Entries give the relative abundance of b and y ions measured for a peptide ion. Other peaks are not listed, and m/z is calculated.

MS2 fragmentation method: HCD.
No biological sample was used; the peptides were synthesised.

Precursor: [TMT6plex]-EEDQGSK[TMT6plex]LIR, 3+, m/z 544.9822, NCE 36
mass:175.119 | ab:45 | ion:y(1)
mass:288.203 | ab:5 | ion:y(2)
mass:359.213 | ab:10 | ion:b(1)
mass:401.287 | ab:2 | ion:y(3)
mass:451.803 | ab:5 | ion:y(6) 2+
mass:488.255 | ab:12 | ion:b(2)
mass:515.832 | ab:100 | ion:y(7) 2+
mass:573.346 | ab:10 | ion:y(8) 2+
mass:603.282 | ab:85 | ion:b(3)
mass:616.830 | ab:60 | ion:b(7) 2+
mass:637.867 | ab:18 | ion:y(9) 2+
mass:673.372 | ab:45 | ion:b(8) 2+
mass:729.914 | ab:40 | ion:b(9) 2+
mass:788.362 | ab:5 | ion:b(5)
mass:875.394 | ab:2 | ion:b(6)
mass:902.598 | ab:2 | ion:y(6)

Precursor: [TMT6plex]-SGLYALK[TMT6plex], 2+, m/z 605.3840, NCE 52
mass:317.202 | ab:44 | ion:b(1)
mass:374.224 | ab:100 | ion:b(2)
mass:376.276 | ab:35 | ion:y(1)
mass:487.308 | ab:79 | ion:b(3)
mass:489.360 | ab:14 | ion:y(2)
mass:560.397 | ab:8 | ion:y(3)
mass:650.371 | ab:37 | ion:b(4)
mass:721.408 | ab:9 | ion:b(5)
mass:723.460 | ab:3 | ion:y(4)

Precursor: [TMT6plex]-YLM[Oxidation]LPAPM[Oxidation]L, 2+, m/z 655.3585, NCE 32
mass:279.137 | ab:13 | ion:y(2)
mass:376.190 | ab:100 | ion:y(3)
mass:393.234 | ab:4 | ion:b(1)
mass:447.227 | ab:1 | ion:y(4)
mass:506.318 | ab:7 | ion:b(2)
mass:544.280 | ab:4 | ion:y(5)
mass:653.353 | ab:21 | ion:b(3)
mass:766.437 | ab:38 | ion:b(4)
mass:863.490 | ab:6 | ion:b(5)
mass:917.483 | ab:2 | ion:y(8)
mass:934.527 | ab:55 | ion:b(6)

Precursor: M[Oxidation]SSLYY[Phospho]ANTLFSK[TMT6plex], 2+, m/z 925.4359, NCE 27
mass:235.075 | ab:39 | ion:b(2)
mass:322.107 | ab:16 | ion:b(3)
mass:376.276 | ab:53 | ion:y(1)
mass:435.191 | ab:22 | ion:b(4)
mass:463.308 | ab:65 | ion:y(2)
mass:598.254 | ab:12 | ion:b(5)
mass:610.376 | ab:100 | ion:y(3)
mass:708.344 | ab:8 | ion:y(9) 2+
mass:723.460 | ab:43 | ion:y(4)
mass:764.886 | ab:8 | ion:y(10) 2+
mass:824.508 | ab:35 | ion:y(5)
mass:841.284 | ab:17 | ion:b(6)
mass:912.321 | ab:14 | ion:b(7)
mass:938.551 | ab:47 | ion:y(6)
mass:1009.588 | ab:75 | ion:y(7)
mass:1026.364 | ab:8 | ion:b(8)
mass:1127.411 | ab:8 | ion:b(9)
mass:1240.496 | ab:5 | ion:b(10)
mass:1252.618 | ab:63 | ion:y(8)
mass:1415.681 | ab:50 | ion:y(9)
mass:1528.765 | ab:14 | ion:y(10)

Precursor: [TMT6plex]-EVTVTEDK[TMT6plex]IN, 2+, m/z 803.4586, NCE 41
mass:359.213 | ab:100 | ion:b(1)
mass:458.281 | ab:46 | ion:b(2)
mass:559.329 | ab:70 | ion:b(3)
mass:603.403 | ab:39 | ion:y(3)
mass:658.397 | ab:40 | ion:b(4)
mass:680.890 | ab:29 | ion:b(8) 2+
mass:718.430 | ab:16 | ion:y(4)
mass:737.432 | ab:15 | ion:b(9) 2+
mass:759.445 | ab:23 | ion:b(5)
mass:948.520 | ab:20 | ion:y(6)
mass:1003.515 | ab:56 | ion:b(7)

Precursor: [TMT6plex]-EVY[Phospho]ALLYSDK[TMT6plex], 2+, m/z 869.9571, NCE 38
mass:359.213 | ab:73 | ion:b(1)
mass:376.276 | ab:100 | ion:y(1)
mass:458.281 | ab:37 | ion:b(2)
mass:491.303 | ab:16 | ion:y(2)
mass:578.335 | ab:36 | ion:y(3)
mass:701.311 | ab:29 | ion:b(3)
mass:741.398 | ab:37 | ion:y(4)
mass:772.348 | ab:34 | ion:b(4)
mass:854.482 | ab:23 | ion:y(5)
mass:885.432 | ab:43 | ion:b(5)
mass:967.566 | ab:11 | ion:y(6)
mass:998.516 | ab:25 | ion:b(6)
mass:1038.603 | ab:10 | ion:y(7)
mass:1161.579 | ab:7 | ion:b(7)
mass:1281.633 | ab:7 | ion:y(8)
mass:1363.638 | ab:9 | ion:b(9)
mass:1380.701 | ab:5 | ion:y(9)

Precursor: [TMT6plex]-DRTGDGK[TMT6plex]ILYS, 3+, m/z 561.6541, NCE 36
mass:251.153 | ab:1 | ion:b(2) 2+
mass:269.113 | ab:2 | ion:y(2)
mass:330.187 | ab:1 | ion:b(4) 2+
mass:345.197 | ab:2 | ion:b(1)
mass:387.701 | ab:100 | ion:b(5) 2+
mass:707.925 | ab:1 | ion:b(9) 2+
mass:774.394 | ab:2 | ion:b(5)
mass:909.561 | ab:18 | ion:y(6)

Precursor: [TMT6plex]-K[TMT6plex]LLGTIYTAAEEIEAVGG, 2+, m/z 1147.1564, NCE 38
mass:232.129 | ab:3 | ion:y(3)
mass:587.428 | ab:17 | ion:b(1)
mass:700.512 | ab:13 | ion:b(2)
mass:710.452 | ab:95 | ion:b(9) 2+
mass:745.971 | ab:100 | ion:b(10) 2+
mass:810.492 | ab:97 | ion:b(11) 2+
mass:813.596 | ab:14 | ion:b(3)
mass:870.618 | ab:6 | ion:b(4)
mass:875.014 | ab:88 | ion:b(12) 2+
mass:931.556 | ab:6 | ion:b(13) 2+
mass:971.665 | ab:17 | ion:b(5)
mass:996.077 | ab:5 | ion:b(14) 2+
mass:1084.749 | ab:19 | ion:b(6)
mass:1247.813 | ab:15 | ion:b(7)
mass:1348.860 | ab:9 | ion:b(8)
mass:1419.898 | ab:6 | ion:b(9)
mass:1490.935 | ab:4 | ion:b(10)
mass:1619.977 | ab:2 | ion:b(11)
mass:1749.020 | ab:2 | ion:b(12)

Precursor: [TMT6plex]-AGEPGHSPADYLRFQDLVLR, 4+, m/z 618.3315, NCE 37
mass:120.081 | ab:12 | ion:imm. F
mass:175.119 | ab:33 | ion:y(1)
mass:288.203 | ab:5 | ion:y(2)
mass:301.207 | ab:6 | ion:b(1)
mass:358.229 | ab:8 | ion:b(2)
mass:387.271 | ab:2 | ion:y(3)
mass:389.706 | ab:46 | ion:b(6) 2+
mass:433.222 | ab:35 | ion:b(7) 2+
mass:481.748 | ab:4 | ion:b(8) 2+
mass:487.271 | ab:72 | ion:b(3)
mass:500.355 | ab:36 | ion:y(4)
mass:523.809 | ab:2 | ion:y(8) 2+
mass:535.963 | ab:6 | ion:y(13) 3+
mass:574.780 | ab:5 | ion:b(10) 2+
mass:580.351 | ab:4 | ion:y(9) 2+
mass:584.324 | ab:9 | ion:b(4)
mass:610.660 | ab:2 | ion:y(15) 3+
mass:615.382 | ab:5 | ion:y(5)
mass:641.346 | ab:100 | ion:b(5)
mass:661.883 | ab:39 | ion:y(10) 2+
mass:662.018 | ab:2 | ion:y(17) 3+
mass:719.396 | ab:11 | ion:y(11) 2+
mass:743.441 | ab:4 | ion:y(6)
mass:754.915 | ab:13 | ion:y(12) 2+
mass:778.405 | ab:4 | ion:b(6)
mass:803.441 | ab:98 | ion:y(13) 2+
mass:846.957 | ab:41 | ion:y(14) 2+
mass:865.437 | ab:2 | ion:b(7)
mass:890.509 | ab:6 | ion:y(7)
mass:915.487 | ab:2 | ion:y(15) 2+
mass:943.997 | ab:4 | ion:y(16) 2+
mass:992.524 | ab:2 | ion:y(17) 2+

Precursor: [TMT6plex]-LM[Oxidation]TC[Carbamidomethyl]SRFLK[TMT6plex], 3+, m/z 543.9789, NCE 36
mass:245.184 | ab:3 | ion:y(2) 2+
mass:318.718 | ab:4 | ion:y(3) 2+
mass:343.254 | ab:34 | ion:b(1)
mass:376.276 | ab:100 | ion:y(1)
mass:396.768 | ab:13 | ion:y(4) 2+
mass:440.284 | ab:14 | ion:y(5) 2+
mass:489.360 | ab:69 | ion:y(2)
mass:490.290 | ab:11 | ion:b(2)
mass:497.754 | ab:14 | ion:b(6) 2+
mass:520.300 | ab:81 | ion:y(6) 2+
mass:570.823 | ab:23 | ion:y(7) 2+
mass:591.337 | ab:11 | ion:b(3)
mass:627.830 | ab:5 | ion:b(8) 2+
mass:636.428 | ab:60 | ion:y(3)
mass:644.341 | ab:6 | ion:y(8) 2+
mass:751.368 | ab:6 | ion:b(4)
mass:838.400 | ab:2 | ion:b(5)

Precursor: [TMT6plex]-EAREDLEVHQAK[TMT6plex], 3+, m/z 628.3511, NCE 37
mass:356.719 | ab:44 | ion:y(4) 2+
mass:359.213 | ab:13 | ion:b(1)
mass:376.276 | ab:57 | ion:y(1)
mass:406.253 | ab:15 | ion:y(5) 2+
mass:415.714 | ab:83 | ion:b(5) 2+
mass:447.313 | ab:84 | ion:y(2)
mass:536.777 | ab:79 | ion:b(7) 2+
mass:575.371 | ab:100 | ion:y(3)
mass:586.311 | ab:32 | ion:b(8) 2+
mass:654.841 | ab:67 | ion:b(9) 2+
mass:712.430 | ab:40 | ion:y(4)
mass:718.870 | ab:33 | ion:b(10) 2+
mass:754.389 | ab:20 | ion:b(11) 2+
mass:762.920 | ab:12 | ion:y(11) 2+
mass:811.499 | ab:16 | ion:y(5)
mass:830.421 | ab:17 | ion:b(5)
mass:1053.625 | ab:23 | ion:y(7)
mass:1072.547 | ab:42 | ion:b(7)
mass:1171.616 | ab:34 | ion:b(8)

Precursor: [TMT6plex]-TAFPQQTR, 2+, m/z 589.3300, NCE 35
mass:175.119 | ab:44 | ion:y(1)
mass:276.167 | ab:5 | ion:y(2)
mass:331.218 | ab:27 | ion:b(1)
mass:402.255 | ab:39 | ion:b(2)
mass:404.225 | ab:3 | ion:y(3)
mass:532.284 | ab:2 | ion:y(4)
mass:549.323 | ab:100 | ion:b(3)
mass:629.337 | ab:34 | ion:y(5)
mass:646.376 | ab:3 | ion:b(4)
mass:774.435 | ab:24 | ion:b(5)
mass:776.405 | ab:19 | ion:y(6)
mass:847.442 | ab:25 | ion:y(7)
mass:902.493 | ab:10 | ion:b(6)
mass:1003.541 | ab:7 | ion:b(7)

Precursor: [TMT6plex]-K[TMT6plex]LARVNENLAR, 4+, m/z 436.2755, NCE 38
mass:175.119 | ab:100 | ion:y(1)
mass:246.156 | ab:32 | ion:y(2)
mass:294.218 | ab:18 | ion:b(1) 2+
mass:309.888 | ab:12 | ion:b(4) 3+
mass:350.760 | ab:26 | ion:b(2) 2+
mass:359.240 | ab:28 | ion:y(3)
mass:380.925 | ab:6 | ion:b(6) 3+
mass:386.278 | ab:31 | ion:b(3) 2+
mass:423.940 | ab:26 | ion:b(7) 3+
mass:461.954 | ab:75 | ion:b(8) 3+
mass:473.283 | ab:39 | ion:y(4)
mass:486.273 | ab:3 | ion:y(8) 2+
mass:499.649 | ab:19 | ion:b(9) 3+
mass:513.863 | ab:5 | ion:b(5) 2+
mass:521.791 | ab:6 | ion:y(9) 2+
mass:523.328 | ab:20 | ion:b(10) 3+
mass:570.885 | ab:3 | ion:b(6) 2+
mass:578.333 | ab:15 | ion:y(10) 2+
mass:602.326 | ab:16 | ion:y(5)
mass:635.406 | ab:9 | ion:b(7) 2+
mass:692.427 | ab:32 | ion:b(8) 2+
mass:815.437 | ab:9 | ion:y(7)